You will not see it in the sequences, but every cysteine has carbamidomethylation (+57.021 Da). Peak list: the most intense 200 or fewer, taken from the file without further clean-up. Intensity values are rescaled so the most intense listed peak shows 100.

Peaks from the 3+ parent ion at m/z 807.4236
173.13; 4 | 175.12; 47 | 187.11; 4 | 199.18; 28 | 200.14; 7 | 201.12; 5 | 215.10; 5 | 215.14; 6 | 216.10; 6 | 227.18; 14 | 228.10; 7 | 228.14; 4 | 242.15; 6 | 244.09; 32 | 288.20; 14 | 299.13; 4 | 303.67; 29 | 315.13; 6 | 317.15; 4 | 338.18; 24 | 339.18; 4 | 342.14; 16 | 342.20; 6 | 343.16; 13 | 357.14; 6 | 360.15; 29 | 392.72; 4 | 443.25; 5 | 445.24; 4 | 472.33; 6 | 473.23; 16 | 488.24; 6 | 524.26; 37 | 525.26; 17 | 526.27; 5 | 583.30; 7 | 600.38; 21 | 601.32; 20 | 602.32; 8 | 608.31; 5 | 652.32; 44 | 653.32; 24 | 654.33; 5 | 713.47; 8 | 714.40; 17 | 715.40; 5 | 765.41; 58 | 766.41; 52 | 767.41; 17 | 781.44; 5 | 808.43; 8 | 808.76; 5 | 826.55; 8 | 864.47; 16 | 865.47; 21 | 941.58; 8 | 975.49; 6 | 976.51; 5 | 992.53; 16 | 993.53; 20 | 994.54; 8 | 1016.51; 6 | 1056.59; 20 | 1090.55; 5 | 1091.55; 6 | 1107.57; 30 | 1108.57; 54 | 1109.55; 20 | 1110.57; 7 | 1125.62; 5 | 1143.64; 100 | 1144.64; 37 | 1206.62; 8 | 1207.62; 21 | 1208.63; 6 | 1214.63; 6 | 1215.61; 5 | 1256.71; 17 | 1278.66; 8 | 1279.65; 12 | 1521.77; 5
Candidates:
- LLDTSALSVDQAVDQVLQWYR - 99%
Modifications: none
Elemental formula: C108H170N28O35
Theoretical neutral mass: 2419.2383 Da
Precursor error: +4.4 ppm
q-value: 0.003
Protein match: Cytidylate kinase (cmk, A0A119XAQ5)
Peptide ends: one end was not made by the enzyme
Stretches of unproven order: S5-A6, S8-A12
Peak labels:
| m/z | ion |
|---|---|
| 175.12 | y1+ |
| 199.18 | a2+ |
| 227.18 | b2+ |
| 315.13 | internal DQA |
| 338.18 | y2+ |
| 339.18 | y2+ iso1 |
| 342.20 | b3+ |
| 343.16 | internal VDQ |
| 443.25 | b4+ |
| 524.26 | y3+ |
| 525.26 | y3+ iso1 |
| 526.27 | y3+ iso2 |
| 583.30 | b6-H2O+ |
| 601.32 | b6+ |
| 602.32 | b6+ iso1 |
| 652.32 | y4+ |
| 653.32 | y4+ iso1 |
| 654.33 | y4+ iso2 |
| 714.40 | b7+ |
| 715.40 | b7+ iso1 |
| 765.41 | y5+ |
| 766.41 | y5+ iso1 |
| 767.41 | y5+ iso2 |
| 864.47 | y6+ |
| 975.49 | y7-NH3+ |
| 992.53 | y7+ |
| 1090.55 | y8-NH3+ |
| 1091.55 | y8-NH3+ iso1 |
| 1107.57 | y8+ |
| 1206.62 | y9+ |
| 1214.63 | b12+ |

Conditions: Organism(s): Burkholderia sp. H5.7(2011). Sample details: strain: SRS-46; genome: SAMN08567954; material: cells; treatment: untreated (no uranium); dose: 0 µM uranium; time: 1 day; medium: 4 M medium with 0.04% yeast extract. Protein digestion was performed with trypsin. Acquired on Q Exactive.